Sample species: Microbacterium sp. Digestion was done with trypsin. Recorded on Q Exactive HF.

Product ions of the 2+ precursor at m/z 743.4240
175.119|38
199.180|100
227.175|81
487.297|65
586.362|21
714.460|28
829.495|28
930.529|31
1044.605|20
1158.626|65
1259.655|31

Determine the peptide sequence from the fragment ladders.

Precursor at m/z 743.4240 and 2+, hence neutral mass 1484.833 Da.

With water plus a proton (19.018) as the starting point, the y ladder from the C-terminus reads:
y1 175.119: +156.101 = R
y ion 487.297: +312.178 = an unassigned stretch
y ion 586.362: +99.065 = V
y ion 714.460: +128.098 = K
y ion 829.495: +115.035 = D
y ion 930.529: +101.034 = T
y ion 1158.626: +228.097 = possibly D + L/I, or E + V, or M + P, or N + N
y ion 1259.655: +101.029 = T
From the final y ion to the whole peptide (MH+): 226.19 = possibly L/I + L/I

What the steps support is [226.19 Da]T[228.097 Da]TDKV[312.178 Da]R; they leave the rest open.

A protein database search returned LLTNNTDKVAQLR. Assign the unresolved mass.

Gap 226.19 -> LL (226.168)
Gap 228.097 -> NN (228.086)
Gap 312.178 -> AQL (312.180)
Its calculated mass is 1484.831 Da, and the precursor gives 1484.833.

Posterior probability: 99%
Ion assignments:
- 175.119: y1
- 487.297: y4
- 586.362: y5
- 714.460: y6
- 829.495: y7
- 930.529: y8
- 1158.626: y10
- 1259.655: y11
- 227.175: b2
- 199.180: a2